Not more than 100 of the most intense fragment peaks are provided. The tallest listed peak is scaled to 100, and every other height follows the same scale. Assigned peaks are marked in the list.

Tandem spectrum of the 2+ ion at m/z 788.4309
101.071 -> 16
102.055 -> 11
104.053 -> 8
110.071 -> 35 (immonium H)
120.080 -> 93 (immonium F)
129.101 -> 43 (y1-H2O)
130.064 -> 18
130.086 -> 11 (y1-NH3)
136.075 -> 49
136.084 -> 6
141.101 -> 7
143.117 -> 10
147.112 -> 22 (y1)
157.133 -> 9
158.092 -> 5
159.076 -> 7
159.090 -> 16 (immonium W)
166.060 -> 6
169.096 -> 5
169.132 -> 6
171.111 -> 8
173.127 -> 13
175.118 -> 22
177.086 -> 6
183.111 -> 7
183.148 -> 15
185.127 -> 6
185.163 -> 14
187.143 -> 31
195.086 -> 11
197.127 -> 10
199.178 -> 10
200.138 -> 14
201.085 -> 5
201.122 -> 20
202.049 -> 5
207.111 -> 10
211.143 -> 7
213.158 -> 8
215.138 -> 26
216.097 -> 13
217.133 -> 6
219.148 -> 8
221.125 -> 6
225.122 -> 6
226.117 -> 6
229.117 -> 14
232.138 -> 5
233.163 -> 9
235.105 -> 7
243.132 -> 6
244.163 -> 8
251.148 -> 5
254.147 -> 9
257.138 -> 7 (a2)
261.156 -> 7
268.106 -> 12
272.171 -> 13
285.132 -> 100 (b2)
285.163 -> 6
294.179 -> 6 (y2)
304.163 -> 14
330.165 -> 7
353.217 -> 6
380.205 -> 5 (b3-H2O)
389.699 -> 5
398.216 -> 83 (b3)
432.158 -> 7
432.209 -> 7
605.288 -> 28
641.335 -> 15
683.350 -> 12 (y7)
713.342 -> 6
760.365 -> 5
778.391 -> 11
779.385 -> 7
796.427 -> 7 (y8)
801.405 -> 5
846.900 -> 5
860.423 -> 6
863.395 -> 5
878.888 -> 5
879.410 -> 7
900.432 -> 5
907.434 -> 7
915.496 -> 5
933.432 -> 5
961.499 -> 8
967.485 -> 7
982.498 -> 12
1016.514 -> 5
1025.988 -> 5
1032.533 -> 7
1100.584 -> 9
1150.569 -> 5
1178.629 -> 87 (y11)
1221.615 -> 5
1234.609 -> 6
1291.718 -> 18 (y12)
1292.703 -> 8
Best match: FHLPVWLGFGGAFK
Probability: 98%
Runners-up: n/a
Modifications: none; Elemental formula: C81H110N18O15; Calculated monoisotopic mass: 1574.8398 Da; Mass error: +4.7 ppm; Share of listed intensity explained: 40%; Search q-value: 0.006; Neutral mass: 1574.847 Da; Order taken from the database: F1-H2, P4-W6, G8-A12

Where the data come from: The sample comes from Arabidopsis thaliana. Enzyme used for proteolysis: trypsin. Instrument: Q Exactive Plus, HCD.